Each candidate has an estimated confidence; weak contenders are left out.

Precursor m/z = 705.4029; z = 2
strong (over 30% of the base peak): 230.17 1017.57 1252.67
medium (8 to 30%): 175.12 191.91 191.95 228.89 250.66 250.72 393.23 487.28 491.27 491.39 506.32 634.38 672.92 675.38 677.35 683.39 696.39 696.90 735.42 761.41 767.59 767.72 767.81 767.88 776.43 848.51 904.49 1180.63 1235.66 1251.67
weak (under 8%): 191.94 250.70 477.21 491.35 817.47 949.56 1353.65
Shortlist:
* (tmt)-YLQTLTQTGR: confident
PTMs: a TMT 6/10/11-plex tag on the N-terminus; Precursor mass error: +2.5 ppm; Matched intensity: 39%; Bond coverage: 7 of 9; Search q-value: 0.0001; Protein: DNA polymerase I (polA, A0AAC9Q253); Protein positions: 611-620; Observed mass: 1408.791 Da; Residues whose order the peaks leave open: Q7-G9
Fragment matches: 175.12 y1; 675.38 y6; 776.43 y7; 904.49 y8; 1017.57 y9; 393.23 b1; 506.32 b2; 634.38 b3; 735.42 b4; 848.51 b5; 949.56 b6; 696.39 precursor-H2O²⁺; 230.17 whole tag; 696.90 precursor-H2O²⁺ iso1

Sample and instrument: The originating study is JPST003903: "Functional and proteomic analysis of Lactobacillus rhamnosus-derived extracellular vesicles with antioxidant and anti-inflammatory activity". The sample under study is from Lacticaseibacillus rhamnosus. Conditions of this sample: strain: BS-Pro-8 (KCTC 15876BP); material: bacterial vesicles (extracellular vesicles and cell-derived vesicles, pooled); method: TMT 6-plex, nano-LC C18, Orbitrap Exploris 480; tmt channels: extracellular vesicles and cell-derived vesicles. Protein cleavage by trypsin. MS2 fragmentation method: HCD.